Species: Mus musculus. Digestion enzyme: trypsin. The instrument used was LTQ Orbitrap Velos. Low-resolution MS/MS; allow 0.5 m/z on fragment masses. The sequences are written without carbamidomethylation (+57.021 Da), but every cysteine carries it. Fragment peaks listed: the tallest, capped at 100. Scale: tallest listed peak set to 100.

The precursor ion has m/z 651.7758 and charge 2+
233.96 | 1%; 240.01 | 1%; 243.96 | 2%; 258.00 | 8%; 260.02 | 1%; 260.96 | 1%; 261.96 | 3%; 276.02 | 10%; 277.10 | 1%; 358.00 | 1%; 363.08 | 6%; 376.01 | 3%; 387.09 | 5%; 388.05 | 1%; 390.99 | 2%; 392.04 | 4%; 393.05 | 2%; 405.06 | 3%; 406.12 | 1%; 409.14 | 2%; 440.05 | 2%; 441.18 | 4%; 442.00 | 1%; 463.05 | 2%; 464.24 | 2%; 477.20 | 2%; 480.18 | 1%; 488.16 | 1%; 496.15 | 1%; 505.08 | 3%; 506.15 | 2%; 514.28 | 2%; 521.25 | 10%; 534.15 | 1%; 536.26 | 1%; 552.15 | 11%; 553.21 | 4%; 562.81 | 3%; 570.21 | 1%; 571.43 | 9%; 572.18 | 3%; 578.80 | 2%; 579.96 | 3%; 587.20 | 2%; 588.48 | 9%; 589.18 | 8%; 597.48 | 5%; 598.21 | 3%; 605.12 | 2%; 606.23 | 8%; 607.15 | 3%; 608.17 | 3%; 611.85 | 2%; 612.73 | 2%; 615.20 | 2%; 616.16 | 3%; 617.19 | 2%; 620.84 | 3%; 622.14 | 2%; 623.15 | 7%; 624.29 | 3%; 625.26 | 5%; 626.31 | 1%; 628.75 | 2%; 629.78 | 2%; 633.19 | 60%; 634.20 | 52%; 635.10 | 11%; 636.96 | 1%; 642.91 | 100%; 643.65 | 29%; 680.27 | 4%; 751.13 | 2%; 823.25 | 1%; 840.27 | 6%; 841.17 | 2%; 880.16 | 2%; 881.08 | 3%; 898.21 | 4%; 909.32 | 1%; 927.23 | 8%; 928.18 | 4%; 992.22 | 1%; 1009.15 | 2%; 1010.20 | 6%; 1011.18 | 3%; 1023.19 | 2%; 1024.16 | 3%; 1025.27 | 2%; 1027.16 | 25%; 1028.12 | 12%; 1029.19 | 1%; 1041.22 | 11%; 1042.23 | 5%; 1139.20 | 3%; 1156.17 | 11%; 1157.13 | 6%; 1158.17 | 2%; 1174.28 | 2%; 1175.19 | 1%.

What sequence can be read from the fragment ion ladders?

The neutral mass calculated from the precursor m/z 651.7758 and charge 2+ is 1301.537 Da.

The y series is read from the C-terminus and starts from water plus a proton (19.018):
y2 276.02: +257.00 = a mass that would fit A + W, or C(+57.02) + P, or E + K/Q, or R + T
y3 405.06: +129.04 = E
y4 552.15: +147.09 = F
y5 680.27: +128.12 = K/Q
y6 840.27: +160.00 = C(+57.02)
y7 927.23: +86.96 = S
y8 1041.22: +113.99 = N
From the last y ion to the whole peptide (MH+): 261.32 = a mass that would fit C(+57.02) + T, or F + N, or M(+15.99) + N

b series, reading in from the N-terminus, initial value a proton (1.007):
b2 261.96: +260.95 = a mass that would fit C(+57.02) + T, or F + N, or M(+15.99) + N
b3 376.01: +114.05 = N
b4 463.05: +87.04 = S
b5 623.15: +160.10 = C(+57.02)
b6 751.13: +127.98 = K/Q
b7 898.21: +147.08 = F
b8 1027.16: +128.95 = E
b9 1156.17: +129.01 = E
From the last b ion up to MH+ less water: 128.36 = K/Q

Partial sequence: [260.95 Da]NSC(K/Q)FEE(K/Q).

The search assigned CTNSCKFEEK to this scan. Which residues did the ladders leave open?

260.95 = C(cam)T (calculated 261.078)
Whole peptide: calculated 1301.538 Da, measured 1301.537.

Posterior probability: 99%
Fragment assignments: 276.02: y2; 405.06: y3; 552.15: y4; 680.27: y5; 840.27: y6; 927.23: y7; 1041.22: y8; 521.25: y8++; 571.43: y9++; 261.96: b2; 376.01: b3; 463.05: b4; 623.15: b5; 751.13: b6; 898.21: b7; 1027.16: b8; 1156.17: b9; 258.00: y2-H2O; 387.09: y3-H2O; 243.96: b2-H2O; 881.08: b7-NH3; 1009.15: b8-H2O; 1010.20: b8-NH3; 1139.20: b9-NH3; 642.91: precursor-H2O++; 643.65: precursor-NH3++; 406.12: y3 M+1; 553.21: y4 M+1; 624.29: b5 M+1; 841.17: y6 M+1; 928.18: y7 M+1; 1011.18: b8-NH3 M+1; 1028.12: b8 M+1; 1042.23: y8 M+1; 1157.13: b9 M+1